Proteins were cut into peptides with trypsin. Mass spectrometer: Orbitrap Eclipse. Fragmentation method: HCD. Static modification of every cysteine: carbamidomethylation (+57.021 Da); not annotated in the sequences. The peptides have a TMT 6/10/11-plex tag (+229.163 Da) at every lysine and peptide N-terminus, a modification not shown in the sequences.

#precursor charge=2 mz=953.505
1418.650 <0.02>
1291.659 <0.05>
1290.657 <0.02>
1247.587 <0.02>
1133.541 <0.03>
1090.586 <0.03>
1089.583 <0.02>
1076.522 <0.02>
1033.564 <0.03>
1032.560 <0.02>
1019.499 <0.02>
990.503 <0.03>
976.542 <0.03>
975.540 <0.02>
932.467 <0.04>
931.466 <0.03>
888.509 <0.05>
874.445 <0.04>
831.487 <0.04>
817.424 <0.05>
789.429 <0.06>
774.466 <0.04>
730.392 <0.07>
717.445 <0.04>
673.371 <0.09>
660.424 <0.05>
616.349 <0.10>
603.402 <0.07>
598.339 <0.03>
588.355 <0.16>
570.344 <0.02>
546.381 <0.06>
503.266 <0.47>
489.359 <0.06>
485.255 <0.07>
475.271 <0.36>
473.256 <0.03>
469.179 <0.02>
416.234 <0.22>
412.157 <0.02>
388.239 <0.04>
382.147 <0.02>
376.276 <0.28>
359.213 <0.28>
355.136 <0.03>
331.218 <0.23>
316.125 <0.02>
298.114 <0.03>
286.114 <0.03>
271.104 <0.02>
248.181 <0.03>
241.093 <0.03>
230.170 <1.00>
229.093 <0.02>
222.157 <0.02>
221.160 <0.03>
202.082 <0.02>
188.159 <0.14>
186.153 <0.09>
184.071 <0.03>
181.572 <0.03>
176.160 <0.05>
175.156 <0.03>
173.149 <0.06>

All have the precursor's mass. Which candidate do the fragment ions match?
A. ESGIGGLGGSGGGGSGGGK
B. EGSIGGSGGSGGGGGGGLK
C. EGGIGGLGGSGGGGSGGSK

Candidate B: EGSIGGSGGSGGGGGGGLK. The counts of b and y ions that match are 7 for A, 22 for B and 4 for C.

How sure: 0.99
Peak labels: 230.17 -> tag ion, 503.27 -> b3, 475.27 -> a3, 359.21 -> b1, 376.28 -> y1, 331.22 -> a1, 416.23 -> b2, 588.36 -> a4, 616.35 -> b4, 673.37 -> b5, 485.26 -> b3-H2O, 730.39 -> b6, 603.40 -> y4, 546.38 -> y3, 789.43 -> a7, 489.36 -> y2, 660.42 -> y5, 888.51 -> y9, 817.42 -> b7, 717.45 -> y6, 388.24 -> a2, 874.45 -> b8, 831.49 -> y8, 774.47 -> y7, 598.34 -> b4-H2O, 1090.59 -> y12 isotope, 931.47 -> b9, 184.07 -> GGS-H2O internal, 1033.56 -> y11 isotope, 202.08 -> GGS internal, 1089.58 -> y12, 229.09 -> GGGG internal, 1032.56 -> y11, 975.54 -> y10, 1290.66 -> y15